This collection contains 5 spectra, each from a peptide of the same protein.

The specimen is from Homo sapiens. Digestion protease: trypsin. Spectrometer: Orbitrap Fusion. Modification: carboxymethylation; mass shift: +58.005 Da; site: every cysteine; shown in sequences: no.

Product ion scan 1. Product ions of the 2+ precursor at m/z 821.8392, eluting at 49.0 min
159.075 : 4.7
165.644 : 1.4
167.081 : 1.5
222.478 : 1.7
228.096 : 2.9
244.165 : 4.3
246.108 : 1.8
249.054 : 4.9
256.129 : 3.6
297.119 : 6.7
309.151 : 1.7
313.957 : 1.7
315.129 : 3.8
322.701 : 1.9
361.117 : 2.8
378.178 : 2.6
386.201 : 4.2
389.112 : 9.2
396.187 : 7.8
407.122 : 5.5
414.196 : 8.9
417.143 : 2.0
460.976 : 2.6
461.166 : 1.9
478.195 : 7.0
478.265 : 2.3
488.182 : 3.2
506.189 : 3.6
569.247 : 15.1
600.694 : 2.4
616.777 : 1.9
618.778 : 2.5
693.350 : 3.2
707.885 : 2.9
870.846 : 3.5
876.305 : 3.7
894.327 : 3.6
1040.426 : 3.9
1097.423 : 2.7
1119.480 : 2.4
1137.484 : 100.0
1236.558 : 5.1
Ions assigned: 244.165 y_2+ +PK, 478.265 y_4+ +SF, 693.350 y_6+ +QS, 1040.426 y_9+ +CAD, 1137.484 y_10+ +P, 569.247 y_10++, 1236.558 y_11+ +V, 618.778 y_11++, 159.075 b_2+ +SA, 246.108 b_3+ +S, 407.122 b_4+ +C, 506.189 b_5+ +V, 396.187 y_7-NH3++, 1119.480 y_10-H2O+, 228.096 b_3-H2O+, 389.112 b_4-H2O+, 488.182 b_5-H2O+, 478.195 a_5+, 249.054 SC internal, 315.129 ADQ internal
Peptide: SASCVPCADQSSFPK (0.99)

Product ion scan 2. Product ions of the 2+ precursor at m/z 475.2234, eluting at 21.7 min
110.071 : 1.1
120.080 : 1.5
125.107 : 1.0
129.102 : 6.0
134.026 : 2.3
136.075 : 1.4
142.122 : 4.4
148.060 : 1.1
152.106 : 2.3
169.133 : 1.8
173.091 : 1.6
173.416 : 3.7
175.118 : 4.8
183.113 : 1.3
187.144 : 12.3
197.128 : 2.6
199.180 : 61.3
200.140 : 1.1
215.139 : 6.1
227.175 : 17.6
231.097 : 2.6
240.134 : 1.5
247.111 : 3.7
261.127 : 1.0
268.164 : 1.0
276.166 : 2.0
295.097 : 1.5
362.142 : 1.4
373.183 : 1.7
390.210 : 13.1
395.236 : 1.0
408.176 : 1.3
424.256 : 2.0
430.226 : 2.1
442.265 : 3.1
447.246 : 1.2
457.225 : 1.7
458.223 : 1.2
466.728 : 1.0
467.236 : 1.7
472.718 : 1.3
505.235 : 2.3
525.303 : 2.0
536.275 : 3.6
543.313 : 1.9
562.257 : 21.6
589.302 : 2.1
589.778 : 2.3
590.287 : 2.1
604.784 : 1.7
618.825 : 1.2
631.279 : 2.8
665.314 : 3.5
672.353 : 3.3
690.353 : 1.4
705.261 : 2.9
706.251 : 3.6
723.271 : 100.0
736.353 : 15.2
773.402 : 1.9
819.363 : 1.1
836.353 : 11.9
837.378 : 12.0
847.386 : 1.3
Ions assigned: 175.118 y_1+ +R, 276.166 y_2+ +T, 390.210 y_3+ +N, 505.235 y_4+ +D, 562.257 y_5+ +G, 723.271 y_6+ +C, 362.142 y_6++, 836.353 y_7+ +L, 227.175 b_2+ +LL, 373.183 y_3-NH3+, 705.261 y_6-H2O+, 706.251 y_6-NH3+, 199.180 a_2+
Peptide: LLCGDNTR (0.99)

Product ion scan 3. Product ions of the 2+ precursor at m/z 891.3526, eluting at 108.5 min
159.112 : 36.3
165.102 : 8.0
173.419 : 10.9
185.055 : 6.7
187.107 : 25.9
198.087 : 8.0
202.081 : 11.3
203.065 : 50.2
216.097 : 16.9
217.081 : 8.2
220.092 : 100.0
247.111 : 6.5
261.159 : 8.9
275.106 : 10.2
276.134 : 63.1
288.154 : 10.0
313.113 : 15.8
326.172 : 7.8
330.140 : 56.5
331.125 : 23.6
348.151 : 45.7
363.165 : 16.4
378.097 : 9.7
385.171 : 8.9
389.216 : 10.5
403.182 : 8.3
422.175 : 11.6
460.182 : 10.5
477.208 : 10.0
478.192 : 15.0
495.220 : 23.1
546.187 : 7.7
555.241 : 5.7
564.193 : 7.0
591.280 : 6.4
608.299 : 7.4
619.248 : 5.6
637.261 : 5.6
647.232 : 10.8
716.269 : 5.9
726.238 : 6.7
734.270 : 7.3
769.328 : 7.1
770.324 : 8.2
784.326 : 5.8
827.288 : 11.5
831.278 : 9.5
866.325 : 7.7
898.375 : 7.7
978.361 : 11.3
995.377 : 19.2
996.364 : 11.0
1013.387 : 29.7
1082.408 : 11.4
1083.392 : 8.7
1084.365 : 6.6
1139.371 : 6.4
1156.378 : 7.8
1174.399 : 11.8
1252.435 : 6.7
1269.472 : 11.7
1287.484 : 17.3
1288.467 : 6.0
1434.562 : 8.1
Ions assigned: 220.092 y_2+ +SN, 348.151 y_3+ +Q, 495.220 y_4+ +F, 608.299 y_5+ +L, 769.328 y_6+ +C, 187.107 b_2+ +SV, 288.154 b_3+ +T, 403.182 b_4+ +D, 564.193 b_5+ +C, 866.325 b_8+ +TSN, 1013.387 b_9+ +F, 1174.399 b_10+ +C, 1287.484 b_11+ +L, 1434.562 b_12+ +F, 202.081 y_2-H2O+, 203.065 y_2-NH3+, 330.140 y_3-H2O+, 331.125 y_3-NH3+, 477.208 y_4-H2O+, 478.192 y_4-NH3+, 591.280 y_5-NH3+, 898.375 y_7-H2O+, 385.171 b_4-H2O+, 546.187 b_5-H2O+, 647.232 b_6-H2O+, 734.270 b_7-H2O+, 995.377 b_9-H2O+, 996.364 b_9-NH3+, 1156.378 b_10-H2O+, 1269.472 b_11-H2O+, 159.112 a_2+, 198.087 QS-H2O internal, 216.097 QS internal, 217.081 TD internal, 247.111 CL-CO internal, 261.159 LF internal, 275.106 CL internal, 276.134 FQ internal, 363.165 FQS internal, 378.097 TDC internal, 389.216 LFQ internal, 422.175 FCL internal
Peptide: SVTDCTSNFCLFQSN (0.99)

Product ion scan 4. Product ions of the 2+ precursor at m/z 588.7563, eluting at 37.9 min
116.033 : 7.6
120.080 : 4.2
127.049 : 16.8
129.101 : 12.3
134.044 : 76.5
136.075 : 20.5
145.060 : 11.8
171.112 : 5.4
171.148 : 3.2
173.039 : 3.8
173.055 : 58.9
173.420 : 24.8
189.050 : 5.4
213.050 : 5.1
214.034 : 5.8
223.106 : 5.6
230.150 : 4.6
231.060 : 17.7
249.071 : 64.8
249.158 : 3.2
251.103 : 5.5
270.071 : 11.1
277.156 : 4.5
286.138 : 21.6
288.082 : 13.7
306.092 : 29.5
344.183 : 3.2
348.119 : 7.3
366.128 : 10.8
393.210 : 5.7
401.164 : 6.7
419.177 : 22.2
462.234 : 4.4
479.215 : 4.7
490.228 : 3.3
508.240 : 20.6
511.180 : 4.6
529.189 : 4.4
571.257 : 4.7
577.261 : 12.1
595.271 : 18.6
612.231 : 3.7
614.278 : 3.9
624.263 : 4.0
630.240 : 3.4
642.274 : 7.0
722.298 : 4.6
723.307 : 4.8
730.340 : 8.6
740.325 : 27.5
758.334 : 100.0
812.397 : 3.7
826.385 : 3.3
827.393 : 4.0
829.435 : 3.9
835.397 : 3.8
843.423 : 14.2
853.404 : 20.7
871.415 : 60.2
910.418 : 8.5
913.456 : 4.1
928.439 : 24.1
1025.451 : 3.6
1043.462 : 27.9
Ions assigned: 134.044 y_1+ +D, 249.071 y_2+ +D, 306.092 y_3+ +G, 419.177 y_4+ +L, 230.150 b_2+ +KT, 393.210 b_3+ +Y, 508.240 b_4+ +D, 595.271 b_5+ +S, 758.334 b_6+ +Y, 871.415 b_7+ +L, 928.439 b_8+ +G, 1043.462 b_9+ +D, 116.033 y_1-H2O+, 231.060 y_2-H2O+, 288.082 y_3-H2O+, 401.164 y_4-H2O+, 490.228 b_4-H2O+, 577.261 b_5-H2O+, 740.325 b_6-H2O+, 853.404 b_7-H2O+, 910.418 b_8-H2O+, 1025.451 b_9-H2O+, 730.340 a_6+, 843.423 a_7+, 145.060 GD-CO internal, 171.112 LG internal, 173.055 GD internal, 223.106 SY-CO internal, 249.158 YL-CO internal, 251.103 SY internal, 277.156 YL internal, 286.138 LGD internal, 348.119 YDS-H2O internal, 366.128 YDS internal, 479.215 DSYL internal, 529.189 YDSY internal, 136.075 Imm-Y
Peptide: KTYDSYLGDD (0.99)

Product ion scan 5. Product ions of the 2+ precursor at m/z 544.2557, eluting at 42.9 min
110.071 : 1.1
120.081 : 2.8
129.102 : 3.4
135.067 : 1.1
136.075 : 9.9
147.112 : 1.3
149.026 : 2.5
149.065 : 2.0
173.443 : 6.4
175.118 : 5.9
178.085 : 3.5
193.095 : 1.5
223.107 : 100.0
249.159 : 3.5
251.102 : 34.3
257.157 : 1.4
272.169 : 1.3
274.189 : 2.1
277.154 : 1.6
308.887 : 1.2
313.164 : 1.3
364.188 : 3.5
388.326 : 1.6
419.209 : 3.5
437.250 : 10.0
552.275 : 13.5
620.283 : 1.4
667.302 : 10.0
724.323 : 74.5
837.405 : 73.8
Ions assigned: 175.118 y_1+ +R, 274.189 y_2+ +V, 437.250 y_3+ +Y, 552.275 y_4+ +D, 667.302 y_5+ +D, 724.323 y_6+ +G, 837.405 y_7+ +L, 419.209 y_7++, 251.102 b_2+ +SY, 364.188 b_3+ +L, 257.157 y_2-NH3+, 223.107 a_2+, 249.159 YL-CO internal, 277.154 YL internal, 136.075 Imm-Y
Peptide: SYLGDDYVR (0.99)

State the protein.
Serotransferrin (TF, Q29443, Bos taurus).

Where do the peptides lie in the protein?
SASCVPCADQSSFPK (173-187), LLCGDNTR (248-255), SVTDCTSNFCLFQSN (637-651), KTYDSYLGDD (670-679), SYLGDDYVR (674-682).

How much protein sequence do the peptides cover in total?
Of the 704 residues in the protein, the peptides cover 51, or 7%.